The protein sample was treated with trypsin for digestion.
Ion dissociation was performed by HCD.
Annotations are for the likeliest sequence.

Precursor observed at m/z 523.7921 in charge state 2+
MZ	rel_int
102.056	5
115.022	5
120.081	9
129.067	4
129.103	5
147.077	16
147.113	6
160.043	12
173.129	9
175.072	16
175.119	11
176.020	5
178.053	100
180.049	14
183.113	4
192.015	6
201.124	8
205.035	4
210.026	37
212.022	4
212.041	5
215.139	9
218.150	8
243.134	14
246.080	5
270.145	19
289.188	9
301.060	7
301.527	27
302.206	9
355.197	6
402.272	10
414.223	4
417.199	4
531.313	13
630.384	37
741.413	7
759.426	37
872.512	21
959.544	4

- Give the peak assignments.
  147.113 (y1 +K) | 218.150 (y2 +A) | 289.188 (y3 +A) | 402.272 (y4 +L) | 531.313 (y5 +E) | 630.384 (y6 +V) | 759.426 (y7 +E) | 872.512 (y8 +L) | 959.544 (y9 +S) | 175.072 (b2 +SS) | 417.199 (b4 +LE) | 129.103 (y1-H2O) | 201.124 (y2-NH3) | 741.413 (y7-H2O) | 270.145 (b3-H2O) | 147.077 (a2) | 215.139 (internal LE-CO) | 243.134 (internal LE) | 102.056 (imm. E)

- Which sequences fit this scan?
  SSLEVELAAK
Certainty: near certain, 99%

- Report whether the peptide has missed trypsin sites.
  No site was missed.